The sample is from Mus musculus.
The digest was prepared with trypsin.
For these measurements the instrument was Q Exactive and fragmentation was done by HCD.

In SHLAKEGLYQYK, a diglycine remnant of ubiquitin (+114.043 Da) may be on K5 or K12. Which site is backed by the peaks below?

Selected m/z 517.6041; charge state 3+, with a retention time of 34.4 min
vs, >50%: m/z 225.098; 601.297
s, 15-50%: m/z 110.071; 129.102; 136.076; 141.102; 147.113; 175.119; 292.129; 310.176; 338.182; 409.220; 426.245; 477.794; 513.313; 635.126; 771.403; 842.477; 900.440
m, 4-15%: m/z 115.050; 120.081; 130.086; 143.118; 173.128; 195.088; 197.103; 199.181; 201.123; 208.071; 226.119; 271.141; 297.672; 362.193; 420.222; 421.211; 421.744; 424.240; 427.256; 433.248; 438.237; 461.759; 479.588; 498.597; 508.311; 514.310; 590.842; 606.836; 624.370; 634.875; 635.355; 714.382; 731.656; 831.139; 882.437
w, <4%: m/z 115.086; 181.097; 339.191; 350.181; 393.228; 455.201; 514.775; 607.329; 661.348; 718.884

It is on K5, making the peptide SHLAK[GG]EGLYQYK. A fit to y2 at 310.176, y4 at 601.297 and y6 at 771.403 is obtained with K5 and not with K12.

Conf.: 99%
What each peak is:
  225.10 b2
  601.30 y4
  771.40 y6
  338.18 b3
  310.18 y2
  136.08 immonium Y
  129.10 y1-H2O
  900.44 y7
  409.22 b4
  147.11 y1
  110.07 immonium H
  292.13 YQ internal
  438.24 y3
  714.38 y5
  197.10 a2
  130.09 y1-NH3
  421.21 y3-NH3
  882.44 y7-H2O
  420.22 y3-H2O